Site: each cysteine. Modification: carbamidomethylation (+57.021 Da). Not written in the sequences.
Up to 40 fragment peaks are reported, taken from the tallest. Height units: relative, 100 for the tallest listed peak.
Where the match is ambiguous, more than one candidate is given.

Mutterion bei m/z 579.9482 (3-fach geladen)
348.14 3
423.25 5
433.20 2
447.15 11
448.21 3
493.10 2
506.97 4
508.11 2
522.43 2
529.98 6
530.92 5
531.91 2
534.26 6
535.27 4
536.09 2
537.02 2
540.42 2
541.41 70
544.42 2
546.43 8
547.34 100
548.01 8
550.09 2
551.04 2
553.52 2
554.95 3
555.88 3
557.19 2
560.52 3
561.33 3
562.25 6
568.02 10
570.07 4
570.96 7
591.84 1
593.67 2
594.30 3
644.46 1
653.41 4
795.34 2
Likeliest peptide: IPESELGS(ph)PTLTSAQK - 85%
Mods: phosphorylation on S8
Molecular formula: C71H121N18O30P
Calculated monoisotopic mass: 1736.8234 Da
Mass error: -0.3 ppm
Matched intensity: 41%
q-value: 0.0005
Taxon: Mus musculus
Measured neutral mass: 1736.823 Da
Fragment matches: 423.25 -> y8++ | 447.15 -> b8++ or b9-H3PO4++ | 506.97 -> y9++ | 534.26 -> y5 | 547.34 -> prec-H3PO4+++ | 795.34 -> b8-H3PO4

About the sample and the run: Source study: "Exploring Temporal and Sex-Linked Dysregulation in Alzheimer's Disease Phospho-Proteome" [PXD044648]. Taxonomy: Mus musculus. Digestion enzyme: trypsin. Instrument = LTQ Orbitrap Elite; fragmentation = CID. Low-resolution MS/MS; allow 0.5 m/z on fragment masses.